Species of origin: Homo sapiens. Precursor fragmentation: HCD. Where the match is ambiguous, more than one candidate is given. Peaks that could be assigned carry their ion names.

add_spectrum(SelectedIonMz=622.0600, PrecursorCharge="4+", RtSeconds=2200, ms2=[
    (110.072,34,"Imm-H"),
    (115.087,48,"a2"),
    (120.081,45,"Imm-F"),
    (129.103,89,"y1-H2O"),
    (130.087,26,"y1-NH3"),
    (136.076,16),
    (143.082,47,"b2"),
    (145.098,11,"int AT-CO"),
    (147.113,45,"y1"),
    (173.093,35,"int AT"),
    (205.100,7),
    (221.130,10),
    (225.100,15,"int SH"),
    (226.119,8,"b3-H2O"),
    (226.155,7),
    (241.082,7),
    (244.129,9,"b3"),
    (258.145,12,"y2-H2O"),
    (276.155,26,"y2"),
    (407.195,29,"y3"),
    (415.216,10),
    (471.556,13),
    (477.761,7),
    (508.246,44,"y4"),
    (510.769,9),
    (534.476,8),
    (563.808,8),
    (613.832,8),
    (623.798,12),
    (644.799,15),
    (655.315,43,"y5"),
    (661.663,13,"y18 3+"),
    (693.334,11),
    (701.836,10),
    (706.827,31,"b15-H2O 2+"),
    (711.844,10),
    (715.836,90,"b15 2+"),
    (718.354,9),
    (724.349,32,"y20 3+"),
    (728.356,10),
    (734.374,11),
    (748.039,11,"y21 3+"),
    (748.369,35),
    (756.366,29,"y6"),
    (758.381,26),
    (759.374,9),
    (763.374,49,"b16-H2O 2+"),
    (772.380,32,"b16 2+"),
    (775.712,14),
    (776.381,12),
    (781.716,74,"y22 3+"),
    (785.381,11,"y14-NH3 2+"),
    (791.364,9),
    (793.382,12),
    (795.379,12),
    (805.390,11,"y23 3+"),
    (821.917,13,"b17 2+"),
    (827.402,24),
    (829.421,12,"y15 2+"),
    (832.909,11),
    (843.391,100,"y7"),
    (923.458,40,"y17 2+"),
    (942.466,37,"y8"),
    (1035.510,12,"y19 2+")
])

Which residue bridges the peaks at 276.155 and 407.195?
A gap of 131.040 fits methionine (M), residue mass 131.040.

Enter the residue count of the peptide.
24 residues in total.

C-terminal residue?
Lysine, written K.

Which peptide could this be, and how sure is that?
AATATSHSTASRSNSLVSTFTMEK, good

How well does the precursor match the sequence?
Theoretical m/z 622.0551; mass error +7.8 ppm.

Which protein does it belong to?
Pleckstrin homology domain-containing family A member 1 (PLEKHA1, Q9HB21), residues 318 to 341.